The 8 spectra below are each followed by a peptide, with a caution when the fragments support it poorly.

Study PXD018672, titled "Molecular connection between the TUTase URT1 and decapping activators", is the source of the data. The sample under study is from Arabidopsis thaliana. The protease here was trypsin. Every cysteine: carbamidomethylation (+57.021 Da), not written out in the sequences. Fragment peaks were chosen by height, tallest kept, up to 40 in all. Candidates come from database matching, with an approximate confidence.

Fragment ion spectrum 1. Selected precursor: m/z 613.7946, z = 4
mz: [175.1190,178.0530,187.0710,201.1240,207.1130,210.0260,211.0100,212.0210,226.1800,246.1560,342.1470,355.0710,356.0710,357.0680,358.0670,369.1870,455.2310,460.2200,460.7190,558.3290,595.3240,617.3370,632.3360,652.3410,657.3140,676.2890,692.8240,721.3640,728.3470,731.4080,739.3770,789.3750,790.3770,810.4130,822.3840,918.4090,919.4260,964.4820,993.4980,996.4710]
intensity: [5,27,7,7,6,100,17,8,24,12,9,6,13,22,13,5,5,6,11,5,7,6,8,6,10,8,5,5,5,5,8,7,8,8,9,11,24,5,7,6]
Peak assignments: y2+ at 246.1560, y11++ at 657.3140, b8+ at 739.3770, b9+ at 810.4130, b11+ at 996.4710, b7+ at 652.3410, y5+ at 617.3370, y1+ at 175.1190, y12++ at 692.8240, y13++ at 728.3470, b8-H2O+ at 721.3640, y8+ at 964.4820
Candidate: GASLHSVSAADAADSFSM(ox)LNKEAR as its M+1 isotope (confidence 0.90)
Modified residues: oxidation on M18
Share of listed intensity explained: 18%

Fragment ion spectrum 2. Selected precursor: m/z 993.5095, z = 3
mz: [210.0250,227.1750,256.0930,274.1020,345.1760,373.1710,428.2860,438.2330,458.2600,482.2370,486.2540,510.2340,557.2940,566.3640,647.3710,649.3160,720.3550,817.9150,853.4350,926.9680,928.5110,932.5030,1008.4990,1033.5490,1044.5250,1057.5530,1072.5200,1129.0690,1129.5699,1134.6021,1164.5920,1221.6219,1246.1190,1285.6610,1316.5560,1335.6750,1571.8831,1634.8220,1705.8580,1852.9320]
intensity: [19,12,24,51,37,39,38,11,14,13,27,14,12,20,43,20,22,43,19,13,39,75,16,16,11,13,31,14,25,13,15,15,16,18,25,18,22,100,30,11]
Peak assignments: y16+ at 1634.8220, y9+ at 932.5030, b3+ at 274.1020, y6+ at 647.3710, y16++ at 817.9150, b4+ at 373.1710, a4+ at 345.1760, y21++ at 1072.5200, y17+ at 1705.8580, b5+ at 486.2540, y22++ M+1 at 1129.5699, b3-H2O+ at 256.0930, b7+ at 720.3550, b6+ at 649.3160, y17++ at 853.4350, y13+ at 1335.6750, y19++ at 1008.4990, y24++ at 1246.1190, y10+ at 1033.5490, y23++ at 1164.5920, y12+ at 1221.6219, a5+ at 458.2600, y22++ at 1129.0690, y11+ at 1134.6021, y18++ at 926.9680, y18+ at 1852.9320
Candidate: ASDVLYALGAYFAPTTNSTTPSTPSTSKK as its M+2 isotope (confidence 0.90)
Modified residues: none
Share of listed intensity explained: 74%

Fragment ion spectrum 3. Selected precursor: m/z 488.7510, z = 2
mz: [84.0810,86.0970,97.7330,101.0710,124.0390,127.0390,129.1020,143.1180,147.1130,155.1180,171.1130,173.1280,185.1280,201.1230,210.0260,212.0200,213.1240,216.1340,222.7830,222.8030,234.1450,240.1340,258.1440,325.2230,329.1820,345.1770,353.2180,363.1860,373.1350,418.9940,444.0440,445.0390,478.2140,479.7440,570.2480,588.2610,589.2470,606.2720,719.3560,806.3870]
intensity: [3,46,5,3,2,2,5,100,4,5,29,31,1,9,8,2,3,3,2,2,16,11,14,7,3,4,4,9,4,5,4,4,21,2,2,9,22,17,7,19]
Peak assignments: a2+ at 143.1180, imm L/I at 86.0970, internal LS-CO at 173.1280, b2+ at 171.1130, y5-NH3+ at 589.2470, y4+ at 478.2140, y7+ at 806.3870, y5+ at 606.2720, y2+ at 234.1450, b3+ at 258.1440, b3-H2O+ at 240.1340, internal LS at 201.1230, y5-H2O+ at 588.2610, y3+ at 363.1860, y6+ at 719.3560, y1-H2O+ at 129.1020, y1+ at 147.1130, b4-H2O+ at 353.2180, y3-H2O+ at 345.1770, internal QN(deam)E at 373.1350, imm Q at 101.0710, y2-H2O+ at 216.1340, imm K-NH3 at 84.0810, internal SIQ at 329.1820, precursor-H2O++ at 479.7440
Candidate: GLSIQN(deam)ESK (confidence 0.99)
Modified residues: deamidation on N6
Share of listed intensity explained: 88%

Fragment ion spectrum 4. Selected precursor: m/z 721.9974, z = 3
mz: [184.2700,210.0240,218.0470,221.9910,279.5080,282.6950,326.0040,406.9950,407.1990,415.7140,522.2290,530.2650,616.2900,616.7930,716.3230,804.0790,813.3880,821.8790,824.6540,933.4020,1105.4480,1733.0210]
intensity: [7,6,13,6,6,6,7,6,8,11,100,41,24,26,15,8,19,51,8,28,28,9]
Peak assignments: b4+ at 522.2290, y17++ at 821.8790, y11++ at 530.2650, b10+ at 1105.4480, b8+ at 933.4020, y13++ M+1 at 616.7930, y13++ at 616.2900, y8-NH3+ at 813.3880, y8++ at 415.7140, b3+ at 407.1990
Candidate: RYSDPAQN(deam)GDAASPGSGSNRR (confidence 0.90)
Modified residues: deamidation on N8
Share of listed intensity explained: 78%

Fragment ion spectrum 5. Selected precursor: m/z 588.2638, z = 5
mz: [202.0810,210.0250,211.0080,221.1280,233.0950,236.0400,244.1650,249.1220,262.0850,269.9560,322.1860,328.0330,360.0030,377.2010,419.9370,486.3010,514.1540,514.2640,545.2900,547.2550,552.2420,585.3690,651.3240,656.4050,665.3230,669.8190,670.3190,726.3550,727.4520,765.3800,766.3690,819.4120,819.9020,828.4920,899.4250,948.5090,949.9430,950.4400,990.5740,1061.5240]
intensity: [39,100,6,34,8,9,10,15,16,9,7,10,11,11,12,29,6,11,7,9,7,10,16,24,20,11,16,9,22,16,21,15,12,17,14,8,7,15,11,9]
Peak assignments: b2+ at 202.0810, y11++ M+1 at 670.3190, y5+ at 651.3240, y4-NH3++ at 249.1220, y14++ at 819.4120, y15++ at 899.4250, y3+ at 377.2010, y11++ at 669.8190, y4+ at 514.2640, y12++ at 726.3550, y16++ at 949.9430
Candidate: SNW(diox)EAGNTFTCSVLHEGLHNHHTEK (confidence 0.35) or other (confidence 0.65)

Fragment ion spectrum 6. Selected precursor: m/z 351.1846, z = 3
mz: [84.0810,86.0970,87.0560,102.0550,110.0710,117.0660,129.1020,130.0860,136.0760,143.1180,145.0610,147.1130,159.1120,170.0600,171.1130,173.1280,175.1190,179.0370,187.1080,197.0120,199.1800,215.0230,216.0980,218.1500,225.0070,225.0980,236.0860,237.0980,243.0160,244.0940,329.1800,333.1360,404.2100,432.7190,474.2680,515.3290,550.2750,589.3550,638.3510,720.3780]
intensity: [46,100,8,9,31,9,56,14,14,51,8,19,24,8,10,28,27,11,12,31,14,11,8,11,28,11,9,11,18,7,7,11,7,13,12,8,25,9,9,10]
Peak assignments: imm L/I at 86.0970, imm K-NH3 at 84.0810, y1+ at 175.1190, y4+ at 550.2750, a2+ at 159.1120, y8++ at 432.7190, b2+ at 187.1080, y6+ at 720.3780, y7++ at 404.2100
Candidate: VSGSGICSKR as its M+1 isotope (confidence 0.95)
Modified residues: only the fixed ones
Share of listed intensity explained: 35%

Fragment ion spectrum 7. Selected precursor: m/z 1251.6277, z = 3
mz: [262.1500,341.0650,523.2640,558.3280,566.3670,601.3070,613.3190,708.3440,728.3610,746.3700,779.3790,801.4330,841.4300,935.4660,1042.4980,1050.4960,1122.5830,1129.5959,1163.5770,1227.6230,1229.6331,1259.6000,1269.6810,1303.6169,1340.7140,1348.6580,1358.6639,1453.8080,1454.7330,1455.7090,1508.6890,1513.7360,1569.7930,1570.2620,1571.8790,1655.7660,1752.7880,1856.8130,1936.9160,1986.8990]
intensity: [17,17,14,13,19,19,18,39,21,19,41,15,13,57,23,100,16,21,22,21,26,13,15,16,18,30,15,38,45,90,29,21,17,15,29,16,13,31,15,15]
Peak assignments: y10+ at 1050.4960, y9+ at 935.4660, y7+ at 779.3790, y6+ at 708.3440, b13+ at 1453.8080, y17+ at 1856.8130, y13+ at 1348.6580, y14+ at 1508.6890, y19++ at 1042.4980, y11+ at 1163.5770, b11+ at 1227.6230, b28-H2O++ at 1513.7360, b12+ at 1340.7140, y2+ at 262.1500, y15+ at 1655.7660, b20++ at 1122.5830, y28-H2O++ at 1570.2620, y4+ at 523.2640, y16-NH3+ at 1752.7880
Candidate: AIPEPSRLESFLITNQVSNFCGQIN(deam)GVAGQNFSR as its M+1 isotope (confidence 0.90)
Modified residues: deamidation on N25
Share of listed intensity explained: 54%

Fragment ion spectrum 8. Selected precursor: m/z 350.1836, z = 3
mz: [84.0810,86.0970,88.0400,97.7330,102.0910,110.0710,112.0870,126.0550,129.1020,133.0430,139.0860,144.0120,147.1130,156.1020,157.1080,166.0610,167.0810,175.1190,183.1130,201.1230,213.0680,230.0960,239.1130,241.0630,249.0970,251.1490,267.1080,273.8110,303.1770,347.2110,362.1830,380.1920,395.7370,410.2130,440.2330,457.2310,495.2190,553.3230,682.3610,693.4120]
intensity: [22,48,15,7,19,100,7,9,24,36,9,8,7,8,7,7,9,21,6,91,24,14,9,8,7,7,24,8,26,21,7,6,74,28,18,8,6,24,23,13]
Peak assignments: imm H at 110.0710, a2+ at 201.1230, imm L/I at 86.0970, y6++ at 410.2130, y2+ at 303.1770, internal HE at 267.1080, y4+ at 553.3230, y5+ at 682.3610, y1+ at 175.1190, y3+ at 440.2330, a1+ at 88.0400, internal HE-CO at 239.1130, y6+++ at 273.8110, imm R-NH3 at 112.0870, y1-H2O+ at 157.1080, internal IHE-H2O at 362.1830, internal IH at 251.1490, internal HE-H2O at 249.0970, internal IHE at 380.1920, b4+ at 495.2190
Candidate: DIHEIHQR as its M+1 isotope (confidence 0.99)
Modified residues: none
Share of listed intensity explained: 59%